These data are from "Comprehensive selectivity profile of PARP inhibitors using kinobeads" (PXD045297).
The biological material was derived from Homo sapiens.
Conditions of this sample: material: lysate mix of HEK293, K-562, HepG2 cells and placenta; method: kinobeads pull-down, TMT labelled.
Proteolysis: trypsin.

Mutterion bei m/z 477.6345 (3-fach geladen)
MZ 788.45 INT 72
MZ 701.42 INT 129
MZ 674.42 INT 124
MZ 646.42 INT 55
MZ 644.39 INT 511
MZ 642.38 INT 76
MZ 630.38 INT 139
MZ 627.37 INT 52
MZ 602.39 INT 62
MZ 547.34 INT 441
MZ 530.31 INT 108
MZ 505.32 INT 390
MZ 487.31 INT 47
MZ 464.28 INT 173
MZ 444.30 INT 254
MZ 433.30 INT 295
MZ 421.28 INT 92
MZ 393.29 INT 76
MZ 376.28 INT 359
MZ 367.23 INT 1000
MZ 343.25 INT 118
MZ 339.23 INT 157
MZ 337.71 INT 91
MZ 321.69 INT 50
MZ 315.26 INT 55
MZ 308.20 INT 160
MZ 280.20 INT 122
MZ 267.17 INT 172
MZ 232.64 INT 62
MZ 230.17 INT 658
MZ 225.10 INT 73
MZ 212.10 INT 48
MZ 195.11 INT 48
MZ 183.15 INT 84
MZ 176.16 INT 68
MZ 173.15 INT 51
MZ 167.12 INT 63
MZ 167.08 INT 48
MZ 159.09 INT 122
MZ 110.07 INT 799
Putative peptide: [TMT6plex]-HPPLLPNGK[TMT6plex] - 0.99
PTMs: a TMT 6/10/11-plex tag on the N-terminus and a TMT 6/10/11-plex tag on K9
Chemical formula: C61[13C]8H113N15[15N]2O15
Theoretical neutral mass: 1429.8811 Da
Mass error: +0.4 ppm
Matched intensity: 71%
Source protein: 5-azacytidine-induced protein 2 (AZI2, Q9H6S1)
Location: 285-293
Neutral mass: 1429.882 Da
Marked peaks: 376.28 [y1]; 433.30 [y2]; 547.34 [y3]; 644.39 [y4]; 367.23 [b1]; 464.28 [b2]; 232.64 [b2++]; 674.42 [b4]; 337.71 [b4++]; 530.31 [y3-NH3]; 627.37 [y4-NH3]; 339.23 [a1]; 646.42 [a4]; 167.12 [internal PP-CO]; 195.11 [internal PP]; 212.10 [internal PN]; 308.20 [internal PPL]; 421.28 [internal PPLL]; 110.07 [H immonium]; 230.17 [cleaved tag]